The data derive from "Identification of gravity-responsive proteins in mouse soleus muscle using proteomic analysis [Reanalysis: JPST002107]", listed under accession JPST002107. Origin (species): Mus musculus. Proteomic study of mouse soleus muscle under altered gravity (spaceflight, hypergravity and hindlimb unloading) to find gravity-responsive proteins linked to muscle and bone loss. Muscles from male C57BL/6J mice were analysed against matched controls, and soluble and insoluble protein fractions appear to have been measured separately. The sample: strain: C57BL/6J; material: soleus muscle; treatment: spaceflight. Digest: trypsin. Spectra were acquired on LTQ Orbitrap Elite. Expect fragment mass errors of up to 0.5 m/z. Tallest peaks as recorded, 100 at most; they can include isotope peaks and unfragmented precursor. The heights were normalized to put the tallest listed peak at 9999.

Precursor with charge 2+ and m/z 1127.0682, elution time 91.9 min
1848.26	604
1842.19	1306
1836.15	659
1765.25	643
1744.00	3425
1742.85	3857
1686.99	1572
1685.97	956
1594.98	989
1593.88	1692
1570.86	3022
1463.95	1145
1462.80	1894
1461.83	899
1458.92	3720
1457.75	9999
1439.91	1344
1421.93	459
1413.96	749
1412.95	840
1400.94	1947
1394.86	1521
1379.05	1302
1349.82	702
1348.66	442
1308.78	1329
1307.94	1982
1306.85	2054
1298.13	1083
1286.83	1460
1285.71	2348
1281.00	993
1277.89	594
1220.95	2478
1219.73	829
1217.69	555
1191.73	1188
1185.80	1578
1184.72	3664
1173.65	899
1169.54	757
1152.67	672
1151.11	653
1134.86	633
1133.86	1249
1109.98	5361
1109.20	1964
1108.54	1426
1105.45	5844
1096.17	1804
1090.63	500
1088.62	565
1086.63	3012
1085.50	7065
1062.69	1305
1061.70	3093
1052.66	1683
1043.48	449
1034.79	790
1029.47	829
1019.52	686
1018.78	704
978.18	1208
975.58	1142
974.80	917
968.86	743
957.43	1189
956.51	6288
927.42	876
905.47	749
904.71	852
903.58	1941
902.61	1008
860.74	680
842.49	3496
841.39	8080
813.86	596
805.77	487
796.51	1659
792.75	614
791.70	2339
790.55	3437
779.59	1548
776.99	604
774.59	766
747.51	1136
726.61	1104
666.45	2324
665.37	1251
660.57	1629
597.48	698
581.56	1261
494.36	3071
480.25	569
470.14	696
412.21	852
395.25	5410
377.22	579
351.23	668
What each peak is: -
Best candidate: unidentified
Precursor neutral mass: 2252.122 Da